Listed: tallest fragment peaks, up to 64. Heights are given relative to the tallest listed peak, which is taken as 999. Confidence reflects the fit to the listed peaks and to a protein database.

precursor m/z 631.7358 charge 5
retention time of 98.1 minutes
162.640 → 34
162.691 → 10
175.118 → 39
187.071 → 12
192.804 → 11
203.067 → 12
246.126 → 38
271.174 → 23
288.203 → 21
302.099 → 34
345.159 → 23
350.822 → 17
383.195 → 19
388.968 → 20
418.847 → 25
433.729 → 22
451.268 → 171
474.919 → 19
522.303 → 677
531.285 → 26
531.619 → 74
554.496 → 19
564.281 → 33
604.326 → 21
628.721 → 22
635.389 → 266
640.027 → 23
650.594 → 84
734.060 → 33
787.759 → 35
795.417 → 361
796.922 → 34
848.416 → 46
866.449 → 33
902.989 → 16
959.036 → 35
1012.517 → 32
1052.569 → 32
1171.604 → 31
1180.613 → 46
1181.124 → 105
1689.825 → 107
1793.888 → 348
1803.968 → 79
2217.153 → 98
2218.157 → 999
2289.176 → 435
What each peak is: 175.118 y1 +R, 288.203 y2 +I, 451.268 y3 +Y, 522.303 y4 +A, 635.389 y5 +I, 795.417 y6 +C[+57.0215], 203.067 b2 +N[+0.9840]S, 383.195 b7^2, 866.449 b8 +T, 433.729 b8^2, 1803.968 b16, 959.036 b17^2 +I, 2218.157 b20 +GED, 2289.176 b21 +A, 1180.613 b22^2 +A, 271.174 y2-NH3, 848.416 b8-H2O, 1171.604 b22-H2O^2, 187.071 internal GE, 302.099 internal GED, 345.159 internal AC[+57.0215]I, 1181.124 b22^2 M+1
Call: N[+0.9840]SKPVHTTILNPHIHLIGEDAAC[+57.0215]IAYIR
Chance of being right: 0.90
Runners-up: none
Modifications: deamidation on N1 and carbamidomethylation on C23; Theoretical neutral mass: 3153.6393 Da; Precursor mass error: +1.0 ppm; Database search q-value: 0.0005; Order taken from the database: N1-S2, K3-T7, I9-L16, G18-D20

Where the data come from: The specimen is from Carassius carassius. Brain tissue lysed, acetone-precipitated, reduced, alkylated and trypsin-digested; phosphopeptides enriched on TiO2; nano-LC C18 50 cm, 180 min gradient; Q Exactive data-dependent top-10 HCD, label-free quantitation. Sample conditions: material: brain; extract: phosphopeptides (TiO2 enrichment). The digesting enzyme was trypsin. Mass spectrometer: Q Exactive.